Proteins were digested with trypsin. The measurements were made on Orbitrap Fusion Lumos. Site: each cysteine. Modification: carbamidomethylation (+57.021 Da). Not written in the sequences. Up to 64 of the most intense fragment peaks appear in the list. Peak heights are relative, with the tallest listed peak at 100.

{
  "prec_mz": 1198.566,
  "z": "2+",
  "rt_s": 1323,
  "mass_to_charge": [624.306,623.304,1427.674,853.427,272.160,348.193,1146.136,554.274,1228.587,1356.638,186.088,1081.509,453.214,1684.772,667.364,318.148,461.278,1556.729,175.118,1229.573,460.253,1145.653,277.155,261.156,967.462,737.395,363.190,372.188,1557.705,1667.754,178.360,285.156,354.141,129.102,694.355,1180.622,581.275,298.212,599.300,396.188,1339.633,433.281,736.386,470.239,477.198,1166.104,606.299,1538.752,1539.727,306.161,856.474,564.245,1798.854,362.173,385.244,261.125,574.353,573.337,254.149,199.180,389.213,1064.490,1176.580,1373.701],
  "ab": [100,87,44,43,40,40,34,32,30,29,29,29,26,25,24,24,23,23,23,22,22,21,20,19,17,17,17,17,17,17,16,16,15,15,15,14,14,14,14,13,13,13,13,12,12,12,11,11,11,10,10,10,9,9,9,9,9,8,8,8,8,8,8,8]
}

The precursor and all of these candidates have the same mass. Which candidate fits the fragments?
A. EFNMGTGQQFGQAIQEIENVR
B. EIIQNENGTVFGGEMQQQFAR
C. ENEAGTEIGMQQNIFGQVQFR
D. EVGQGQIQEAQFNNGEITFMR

Candidate D: EVGQGQIQEAQFNNGEITFMR.

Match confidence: secure, 99%
Peak assignments:
mz,ion
175.12,y_1
285.16,internal VGQ
306.16,y_2
396.19,b_4-H2O
453.21,b_5-H2O
554.27,y_4
581.28,b_6-H2O
667.36,y_5
694.36,b_7-H2O
853.43,y_7
967.46,y_8
1064.49,y_9-NH3
1081.51,y_9
1228.59,y_10
1339.63,y_11-NH3
1356.64,y_11
1427.67,y_12
1556.73,y_13
1667.75,y_14-NH3
1684.77,y_14